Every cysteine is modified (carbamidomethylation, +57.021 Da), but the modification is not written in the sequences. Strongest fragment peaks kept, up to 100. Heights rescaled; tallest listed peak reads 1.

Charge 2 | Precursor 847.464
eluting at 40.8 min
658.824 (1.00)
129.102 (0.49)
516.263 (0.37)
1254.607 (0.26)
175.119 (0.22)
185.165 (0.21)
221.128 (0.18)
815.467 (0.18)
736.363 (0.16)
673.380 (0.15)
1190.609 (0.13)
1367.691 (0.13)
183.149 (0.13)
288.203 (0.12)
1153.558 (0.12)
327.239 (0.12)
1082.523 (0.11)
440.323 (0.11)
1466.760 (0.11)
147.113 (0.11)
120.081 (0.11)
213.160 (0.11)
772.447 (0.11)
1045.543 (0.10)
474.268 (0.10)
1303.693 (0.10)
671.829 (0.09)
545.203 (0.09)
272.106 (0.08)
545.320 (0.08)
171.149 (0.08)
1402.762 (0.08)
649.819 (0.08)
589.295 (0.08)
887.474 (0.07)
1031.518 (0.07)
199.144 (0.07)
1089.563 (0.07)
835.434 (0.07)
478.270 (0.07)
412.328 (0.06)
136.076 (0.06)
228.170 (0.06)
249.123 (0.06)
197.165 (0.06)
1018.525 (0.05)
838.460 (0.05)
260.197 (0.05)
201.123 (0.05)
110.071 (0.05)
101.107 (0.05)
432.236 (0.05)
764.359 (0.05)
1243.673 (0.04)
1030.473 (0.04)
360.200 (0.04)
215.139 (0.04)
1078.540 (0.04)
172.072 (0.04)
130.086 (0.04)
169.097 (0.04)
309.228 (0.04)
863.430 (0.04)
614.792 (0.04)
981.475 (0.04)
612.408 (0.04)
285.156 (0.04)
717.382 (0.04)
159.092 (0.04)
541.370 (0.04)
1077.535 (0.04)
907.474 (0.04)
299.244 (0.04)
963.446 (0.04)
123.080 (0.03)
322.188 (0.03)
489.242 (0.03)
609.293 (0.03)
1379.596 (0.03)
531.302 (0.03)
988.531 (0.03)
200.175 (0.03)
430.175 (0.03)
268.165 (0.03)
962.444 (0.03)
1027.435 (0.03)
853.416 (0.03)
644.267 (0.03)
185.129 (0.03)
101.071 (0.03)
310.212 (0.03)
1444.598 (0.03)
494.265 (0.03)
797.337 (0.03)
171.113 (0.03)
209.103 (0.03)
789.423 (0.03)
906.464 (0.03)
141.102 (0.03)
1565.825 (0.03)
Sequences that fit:
1) KVVITATQM[Oxidation]LDSMIK (prob. 90%)
2) KVVITATQMLDSM[Oxidation]IK (prob. 10%)
Explained intensity: 35% | Bond coverage: 12 of 14 | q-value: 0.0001 | Order not fixed by the main ion series: M9-D11
Fragment matches for the first candidate: y1-H2O+ 129.102; y11+ 1254.607; prec-CH4SO++ 815.467; y11-CH4SO+ 1190.609; y12+ 1367.691; y10+ 1153.558; b3+ 327.239; y9+ 1082.523; b4+ 440.323; y13+ 1466.760; y1+ 147.113; b12+ 1303.693; y13-CH4SO+ 1402.762; y10-CH4SO+ 1089.563; y4+ 478.270; a4+ 412.328; b2+ 228.170; y9-CH4SO+ 1018.525; prec-H2O++ 838.460; y2+ 260.197; a1+ 101.107; y1-NH3+ 130.086; b3-H2O+ 309.228; y8+ 981.475; b6+ 612.408; b5+ 541.370; a3+ 299.244; a2+ 200.175; y7+ 853.416; imm Q 101.071; b3-NH3+ 310.212; y7-CH4SO+ 789.423; y14+ 1565.825

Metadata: Protease used: trypsin. Fragment spectra were generated by HCD and measured on Orbitrap Exploris 480.